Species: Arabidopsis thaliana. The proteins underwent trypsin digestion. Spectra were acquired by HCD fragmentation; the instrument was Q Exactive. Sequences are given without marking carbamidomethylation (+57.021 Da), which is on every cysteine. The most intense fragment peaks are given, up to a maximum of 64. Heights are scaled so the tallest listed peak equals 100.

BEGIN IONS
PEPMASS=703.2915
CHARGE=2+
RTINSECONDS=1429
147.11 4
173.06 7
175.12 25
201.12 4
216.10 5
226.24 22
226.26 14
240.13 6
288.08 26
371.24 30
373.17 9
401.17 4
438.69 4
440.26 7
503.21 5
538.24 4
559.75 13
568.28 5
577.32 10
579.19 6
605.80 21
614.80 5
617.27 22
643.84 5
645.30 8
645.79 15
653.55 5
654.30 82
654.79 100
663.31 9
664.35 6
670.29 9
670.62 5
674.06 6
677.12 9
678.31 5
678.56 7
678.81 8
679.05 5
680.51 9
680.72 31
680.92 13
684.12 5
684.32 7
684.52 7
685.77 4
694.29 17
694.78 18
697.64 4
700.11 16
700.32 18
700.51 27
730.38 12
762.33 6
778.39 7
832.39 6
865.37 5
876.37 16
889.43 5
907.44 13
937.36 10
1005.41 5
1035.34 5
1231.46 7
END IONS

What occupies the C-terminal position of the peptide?
It is arginine (R).

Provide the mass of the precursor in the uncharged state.
The value is 1404.568 Da, the product of (m/z − 1.00728) and 2.

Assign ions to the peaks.
175.12 y1; 371.24 y3; 538.24 y4; 762.33 y6; 876.37 y7; 438.69 y7²⁺; 1005.41 y8; 503.21 y8²⁺; 559.75 y9²⁺; 617.27 y10²⁺; 173.06 b2; 288.08 b3; 401.17 b4; 1035.34 b9; 1231.46 b11; 440.26 y4-H3PO4; 577.32 y5-H3PO4; 664.35 y6-H3PO4; 778.39 y7-H3PO4; 907.44 y8-H3PO4; 568.28 y10-H3PO4²⁺; 937.36 b9-H3PO4; 373.17 a4; 654.30 precursor-H3PO4²⁺; 694.29 precursor-H2O²⁺; 694.78 precursor-NH3²⁺

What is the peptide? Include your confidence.
GDDLENSHS(+79.97)PVR (confident)